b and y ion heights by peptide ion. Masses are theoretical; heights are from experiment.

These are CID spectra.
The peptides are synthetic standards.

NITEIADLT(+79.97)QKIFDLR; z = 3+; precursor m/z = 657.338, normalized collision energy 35
mz:228.134 ab:8 (b2);
mz:288.203 ab:11 (y2);
mz:329.182 ab:1 (b3);
mz:396.242 ab:1 (y6(2+));
mz:403.230 ab:1 (y3);
mz:458.225 ab:2 (b4);
mz:460.272 ab:2 (y7(2+));
mz:550.298 ab:8 (y4);
mz:550.779 ab:6 (y8(2+));
mz:571.309 ab:5 (b5);
mz:607.321 ab:6 (y9(2+));
mz:642.346 ab:7 (b6);
mz:663.382 ab:1 (y5);
mz:664.834 ab:1 (y10(2+));
mz:700.353 ab:16 (y11(2+));
mz:710.858 ab:2 (b12(2+));
mz:757.373 ab:20 (b7);
mz:784.392 ab:2 (b13(2+));
mz:791.477 ab:1 (y6);
mz:821.416 ab:19 (y13(2+));
mz:841.905 ab:3 (b14(2+));
mz:870.457 ab:2 (b8);
mz:871.940 ab:100 (y14(2+));
mz:898.448 ab:1 (b15(2+));
mz:919.536 ab:2 (y7);
mz:928.482 ab:1 (y15(2+))

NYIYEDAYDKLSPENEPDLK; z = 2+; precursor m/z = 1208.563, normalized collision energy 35
mz:391.198 ab:11 (b3);
mz:472.277 ab:31 (y4);
mz:554.261 ab:3 (b4);
mz:601.319 ab:5 (y5);
mz:635.338 ab:1 (y11(2+));
mz:638.280 ab:2 (b10(2+));
mz:683.304 ab:7 (b5);
mz:715.362 ab:15 (y6);
mz:738.338 ab:1 (b12(2+));
mz:798.330 ab:8 (b6);
mz:809.902 ab:4 (y14(2+));
mz:844.405 ab:5 (y7);
mz:851.386 ab:3 (b14(2+));
mz:867.415 ab:5 (y15(2+));
mz:869.368 ab:10 (b7);
mz:931.936 ab:7 (y16(2+));
mz:941.457 ab:100 (y8);
mz:972.929 ab:5 (b16(2+));
mz:1013.468 ab:21 (y17(2+));
mz:1028.490 ab:74 (y9);
mz:1032.431 ab:11 (b8);
mz:1070.010 ab:24 (y18(2+));
mz:1078.968 ab:2 (b18(2+));
mz:1135.510 ab:3 (b19(2+));
mz:1141.573 ab:33 (y10);
mz:1147.458 ab:16 (b9);
mz:1151.542 ab:6 (y19(2+));
mz:1269.668 ab:46 (y11);
mz:1275.553 ab:8 (b10);
mz:1384.695 ab:24 (y12);
mz:1388.637 ab:42 (b11);
mz:1475.669 ab:58 (b12);
mz:1547.759 ab:18 (y13);
mz:1618.796 ab:29 (y14);
mz:1701.764 ab:8 (b14);
mz:1733.823 ab:12 (y15);
mz:1815.807 ab:5 (b15);
mz:1862.865 ab:6 (y16);
mz:1944.850 ab:18 (b16)

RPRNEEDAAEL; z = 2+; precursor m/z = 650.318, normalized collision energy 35
mz:254.161 ab:12 (b2);
mz:261.145 ab:4 (y2);
mz:327.178 ab:3 (b5(2+));
mz:391.699 ab:7 (b6(2+));
mz:410.262 ab:2 (b3);
mz:449.212 ab:100 (b7(2+));
mz:484.731 ab:11 (b8(2+));
mz:518.246 ab:1 (y5);
mz:520.249 ab:18 (b9(2+));
mz:524.305 ab:3 (b4);
mz:572.267 ab:8 (y10(2+));
mz:584.771 ab:81 (b10(2+));
mz:782.390 ab:3 (b6);
mz:897.417 ab:3 (b7);
mz:1039.492 ab:2 (b9);
mz:1046.475 ab:9 (y9)

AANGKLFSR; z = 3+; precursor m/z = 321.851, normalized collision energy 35
mz:143.081 ab:10 (b2);
mz:262.151 ab:2 (y2);
mz:354.214 ab:5 (y6(2+));
mz:409.219 ab:3 (y3);
mz:411.235 ab:100 (y7(2+));
mz:446.754 ab:11 (y8(2+))

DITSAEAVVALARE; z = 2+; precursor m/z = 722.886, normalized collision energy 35
mz:304.162 ab:4 (y2);
mz:375.199 ab:7 (y3);
mz:488.283 ab:11 (y4);
mz:559.320 ab:11 (y5);
mz:608.830 ab:2 (y12(2+));
mz:617.278 ab:2 (b6);
mz:649.359 ab:100 (b13(2+));
mz:658.388 ab:9 (y6);
mz:665.372 ab:3 (y13(2+));
mz:688.315 ab:3 (b7);
mz:757.457 ab:3 (y7);
mz:787.383 ab:8 (b8);
mz:828.494 ab:3 (y8);
mz:886.452 ab:12 (b9);
mz:957.489 ab:15 (b10);
mz:1070.573 ab:10 (b11);
mz:1115.605 ab:1 (y11);
mz:1141.610 ab:9 (b12);
mz:1297.711 ab:3 (b13)

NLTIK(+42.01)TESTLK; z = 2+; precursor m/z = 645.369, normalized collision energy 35
mz:228.134 ab:19 (b2);
mz:260.197 ab:3 (y2);
mz:329.182 ab:14 (b3);
mz:361.245 ab:5 (y3);
mz:424.740 ab:30 (y7(2+));
mz:442.266 ab:5 (b4);
mz:448.277 ab:20 (y4);
mz:481.282 ab:6 (y8(2+));
mz:515.774 ab:2 (b9(2+));
mz:531.806 ab:37 (y9(2+));
mz:577.319 ab:17 (y5);
mz:588.348 ab:8 (y10(2+));
mz:612.372 ab:23 (b5);
mz:678.367 ab:34 (y6);
mz:713.419 ab:8 (b6);
mz:842.462 ab:9 (b7);
mz:848.472 ab:70 (y7);
mz:929.494 ab:4 (b8);
mz:961.556 ab:52 (y8);
mz:1030.542 ab:2 (b9);
mz:1062.604 ab:100 (y9);
mz:1143.626 ab:6 (b10)

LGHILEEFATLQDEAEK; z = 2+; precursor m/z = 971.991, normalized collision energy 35
mz:276.155 ab:1 (y2);
mz:308.172 ab:16 (b3);
mz:347.193 ab:13 (y3);
mz:421.256 ab:23 (b4);
mz:470.250 ab:2 (b8(2+));
mz:476.235 ab:17 (y4);
mz:534.340 ab:33 (b5);
mz:591.262 ab:32 (y5);
mz:612.835 ab:1 (b11(2+));
mz:663.382 ab:44 (b6);
mz:676.864 ab:2 (b12(2+));
mz:705.325 ab:2 (y12(2+));
mz:719.321 ab:46 (y6);
mz:734.378 ab:3 (b13(2+));
mz:761.867 ab:8 (y13(2+));
mz:792.425 ab:49 (b7);
mz:798.899 ab:8 (b14(2+));
mz:818.409 ab:3 (y14(2+));
mz:832.405 ab:51 (y7);
mz:834.417 ab:6 (b15(2+));
mz:886.939 ab:92 (y15(2+));
mz:898.939 ab:11 (b16(2+));
mz:915.449 ab:13 (y16(2+));
mz:933.452 ab:87 (y8);
mz:939.493 ab:69 (b8);
mz:1004.490 ab:78 (y9);
mz:1010.531 ab:85 (b9);
mz:1111.578 ab:27 (b10);
mz:1151.558 ab:75 (y10);
mz:1224.662 ab:23 (b11);
mz:1280.600 ab:66 (y11);
mz:1352.721 ab:23 (b12);
mz:1409.643 ab:64 (y12);
mz:1467.748 ab:13 (b13);
mz:1522.727 ab:100 (y13);
mz:1596.790 ab:11 (b14);
mz:1635.811 ab:27 (y14);
mz:1667.828 ab:12 (b15);
mz:1796.870 ab:8 (b16)

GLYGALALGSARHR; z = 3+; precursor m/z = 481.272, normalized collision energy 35
mz:171.113 ab:4 (b2);
mz:313.678 ab:2 (y5(2+));
mz:334.176 ab:4 (b3);
mz:342.188 ab:4 (y6(2+));
mz:391.198 ab:1 (b4);
mz:398.730 ab:5 (y7(2+));
mz:434.249 ab:12 (y8(2+));
mz:462.235 ab:4 (b5);
mz:490.791 ab:7 (y9(2+));
mz:526.310 ab:5 (y10(2+));
mz:554.820 ab:25 (y11(2+));
mz:575.319 ab:2 (b6);
mz:636.352 ab:100 (y12(2+));
mz:646.356 ab:1 (b7)

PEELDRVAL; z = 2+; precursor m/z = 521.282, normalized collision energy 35
mz:203.139 ab:5 (y2);
mz:227.103 ab:31 (b2);
mz:302.207 ab:1 (y3);
mz:356.145 ab:20 (b3);
mz:370.682 ab:13 (b6(2+));
mz:408.235 ab:1 (y7(2+));
mz:420.217 ab:34 (b7(2+));
mz:455.735 ab:100 (b8(2+));
mz:458.309 ab:12 (y4);
mz:469.229 ab:9 (b4);
mz:573.336 ab:19 (y5);
mz:584.256 ab:8 (b5);
mz:686.420 ab:24 (y6);
mz:740.357 ab:6 (b6);
mz:815.462 ab:63 (y7);
mz:839.426 ab:12 (b7);
mz:910.463 ab:13 (b8);
mz:944.505 ab:14 (y8)

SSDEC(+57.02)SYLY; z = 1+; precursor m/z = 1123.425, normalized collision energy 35
mz:419.141 ab:2 (b4);
mz:579.172 ab:7 (b5);
mz:666.204 ab:4 (b6);
mz:705.291 ab:4 (y5);
mz:829.267 ab:37 (b7);
mz:834.334 ab:2 (y6);
mz:942.351 ab:100 (b8)

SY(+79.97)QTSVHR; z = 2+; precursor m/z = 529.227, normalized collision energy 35
mz:175.119 ab:25 (y1);
mz:312.178 ab:69 (y2);
mz:331.069 ab:69 (b2);
mz:364.196 ab:4 (y6(2+));
mz:411.246 ab:38 (y3);
mz:442.171 ab:5 (b7(2+));
mz:459.128 ab:34 (b3);
mz:485.711 ab:16 (y7(2+));
mz:498.278 ab:100 (y4);
mz:560.175 ab:22 (b4);
mz:599.326 ab:64 (y5);
mz:647.207 ab:4 (b5);
mz:727.385 ab:68 (y6);
mz:746.276 ab:13 (b6);
mz:883.335 ab:33 (b7)

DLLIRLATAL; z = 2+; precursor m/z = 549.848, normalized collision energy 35
mz:203.139 ab:10 (y2);
mz:229.118 ab:11 (b2);
mz:304.187 ab:34 (y3);
mz:342.202 ab:19 (b3);
mz:375.224 ab:4 (y4);
mz:398.258 ab:2 (b7(2+));
mz:435.792 ab:18 (y8(2+));
mz:448.782 ab:8 (b8(2+));
mz:455.286 ab:15 (b4);
mz:484.300 ab:75 (b9(2+));
mz:488.308 ab:11 (y5);
mz:611.388 ab:10 (b5);
mz:644.409 ab:27 (y6);
mz:724.472 ab:7 (b6);
mz:757.493 ab:37 (y7);
mz:795.509 ab:100 (b7);
mz:870.577 ab:21 (y8);
mz:896.556 ab:34 (b8);
mz:967.594 ab:19 (b9)